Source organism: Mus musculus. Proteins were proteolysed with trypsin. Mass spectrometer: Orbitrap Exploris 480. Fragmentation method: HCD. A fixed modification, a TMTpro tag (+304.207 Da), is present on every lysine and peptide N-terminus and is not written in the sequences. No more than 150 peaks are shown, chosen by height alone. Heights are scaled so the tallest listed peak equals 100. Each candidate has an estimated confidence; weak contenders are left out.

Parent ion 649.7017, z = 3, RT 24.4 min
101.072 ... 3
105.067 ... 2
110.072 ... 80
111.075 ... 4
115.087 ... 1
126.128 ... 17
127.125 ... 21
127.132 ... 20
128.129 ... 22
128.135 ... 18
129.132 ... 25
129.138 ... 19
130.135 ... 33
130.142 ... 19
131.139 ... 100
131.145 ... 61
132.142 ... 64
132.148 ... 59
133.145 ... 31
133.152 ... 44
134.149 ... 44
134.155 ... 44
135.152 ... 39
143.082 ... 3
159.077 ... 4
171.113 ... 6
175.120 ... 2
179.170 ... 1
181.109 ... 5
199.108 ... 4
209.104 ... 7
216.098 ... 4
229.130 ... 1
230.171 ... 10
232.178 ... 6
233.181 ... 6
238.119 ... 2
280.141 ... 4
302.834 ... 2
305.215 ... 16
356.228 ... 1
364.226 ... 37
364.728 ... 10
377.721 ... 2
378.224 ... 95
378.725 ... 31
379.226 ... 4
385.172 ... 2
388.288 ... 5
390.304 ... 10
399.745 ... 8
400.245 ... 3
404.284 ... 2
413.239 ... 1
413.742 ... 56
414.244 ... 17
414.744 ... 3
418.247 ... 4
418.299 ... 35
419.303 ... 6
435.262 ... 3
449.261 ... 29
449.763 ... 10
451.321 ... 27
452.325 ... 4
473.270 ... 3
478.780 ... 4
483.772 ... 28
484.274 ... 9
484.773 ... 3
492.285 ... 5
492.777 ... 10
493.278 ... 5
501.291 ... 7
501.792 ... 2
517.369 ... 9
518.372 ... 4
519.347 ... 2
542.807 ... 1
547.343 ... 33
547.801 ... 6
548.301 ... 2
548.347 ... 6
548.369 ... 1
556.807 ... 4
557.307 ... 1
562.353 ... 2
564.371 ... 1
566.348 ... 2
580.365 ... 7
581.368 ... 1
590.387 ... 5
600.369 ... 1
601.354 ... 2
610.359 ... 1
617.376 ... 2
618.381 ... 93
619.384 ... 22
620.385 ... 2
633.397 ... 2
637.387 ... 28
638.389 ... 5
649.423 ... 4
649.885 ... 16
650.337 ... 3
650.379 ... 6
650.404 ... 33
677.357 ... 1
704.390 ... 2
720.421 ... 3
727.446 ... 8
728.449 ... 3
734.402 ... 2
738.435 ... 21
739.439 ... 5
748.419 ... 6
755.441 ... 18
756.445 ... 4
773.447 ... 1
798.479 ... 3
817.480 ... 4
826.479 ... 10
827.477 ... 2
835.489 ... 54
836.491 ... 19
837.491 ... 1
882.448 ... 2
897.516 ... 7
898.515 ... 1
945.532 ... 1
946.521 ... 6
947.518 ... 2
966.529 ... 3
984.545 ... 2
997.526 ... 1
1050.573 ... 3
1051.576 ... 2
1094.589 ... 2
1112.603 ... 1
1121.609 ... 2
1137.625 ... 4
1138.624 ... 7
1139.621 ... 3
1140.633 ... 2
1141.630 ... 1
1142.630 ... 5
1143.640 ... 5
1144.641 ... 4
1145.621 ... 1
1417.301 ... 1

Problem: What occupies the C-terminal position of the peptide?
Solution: Lysine, i.e. K.

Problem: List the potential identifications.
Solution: {"IEAHAASQPTGEK": 0.99}

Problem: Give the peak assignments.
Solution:
| m/z | ion |
|---|---|
| 131.139 | tag reporter |
| 378.224 | b4²⁺ |
| 618.381 | b3 |
| 110.072 | Imm-H |
| 132.142 | tag reporter |
| 131.145 | tag reporter |
| 132.148 | tag reporter |
| 413.742 | b5²⁺ |
| 835.489 | y5 |
| 134.155 | tag reporter |
| 133.152 | tag reporter |
| 134.149 | tag reporter |
| 135.152 | tag reporter |
| 418.299 | b1 |
| 547.343 | b2 |
| 130.135 | tag reporter |
| 133.145 | tag reporter |
| 378.725 | b4²⁺+i |
| 449.261 | b6²⁺ |
| 637.387 | y3 |
| 483.772 | b7-H2O²⁺ |
| 451.321 | y1 |
| 129.132 | tag reporter |
| 619.384 | b3+i |
| 128.129 | tag reporter |
| 738.435 | y4 |
| 127.125 | tag reporter |
| 127.132 | tag reporter |
| 130.142 | tag reporter |
| 129.138 | tag reporter |
| 836.491 | y5+i |
| 128.135 | tag reporter |
| 755.441 | b4 |
| 414.244 | b5²⁺+i |
| 126.128 | tag reporter |
| 305.215 | whole tag |
| 390.304 | a1 |
| 449.763 | b6²⁺+i |
| 826.479 | b5 |
| 492.777 | b7²⁺ |
| 484.274 | b7-H2O²⁺+i |
| 727.446 | a4 |
| 580.365 | y2 |
| 209.104 | internal-AH |
| 897.516 | b6 |
| 419.303 | b1+i |
| 547.801 | b8-H2O²⁺ |
| 548.347 | b2+i |
| 946.521 | y6-NH3 |
| 171.113 | internal-PT-CO |
| 181.109 | internal-AH-CO |
| 638.389 | y3+i |
| 739.439 | y4+i |
| 590.387 | a3 |
| 493.278 | b7²⁺+i |
| 111.075 | Imm-H+i |
| 756.445 | b4+i |
| 418.247 | y5²⁺ |
| 199.108 | internal-PT |
| 280.141 | internal-AHA |
| 452.325 | y1+i |
| 379.226 | b4²⁺+2i |
| 556.807 | b8²⁺ |
| 159.077 | internal-AS |
| 216.098 | internal-SQ |
| 817.480 | y5-H2O |
| 728.449 | a4+i |
| 473.270 | y6-H2O²⁺ |
| 966.529 | b7-H2O |
| 414.744 | b5²⁺+2i |
| 798.479 | a5 |
| 143.082 | internal-AA |
| 101.072 | Imm-Q |
| 720.421 | y4-H2O |
| 1050.573 | y7 |
| 484.773 | b7-H2O²⁺+2i |
| 1121.609 | y8 |
| 1094.589 | b8-H2O |
| 562.353 | y2-H2O |
| 519.347 | a2 |
| 548.301 | b8-H2O²⁺+i |
| 947.518 | y6-NH3+i |
| 620.385 | b3+2i |
| 827.477 | b5+i |
| 385.172 | internal-PTGE |
| 984.545 | b7 |
| 1051.576 | y7+i |
| 837.491 | y5+2i |
| 898.515 | b6+i |
| 557.307 | b8²⁺+i |
| 945.532 | y6-H2O |
| 581.368 | y2+i |
| 115.087 | internal-AA-CO |
| 1112.603 | b8 |
| 600.369 | b3-H2O |

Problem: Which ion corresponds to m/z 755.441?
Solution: At m/z 755.441: b4, corresponding to the first 4 residues (IEAH), charge 1+.

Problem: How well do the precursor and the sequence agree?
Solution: The calculated m/z is 649.6979, so the error is +5.9 ppm.

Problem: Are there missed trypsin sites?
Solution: Missed sites: 0.

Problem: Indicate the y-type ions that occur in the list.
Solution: y1, y2, y3, y4, y5, y7 and y8.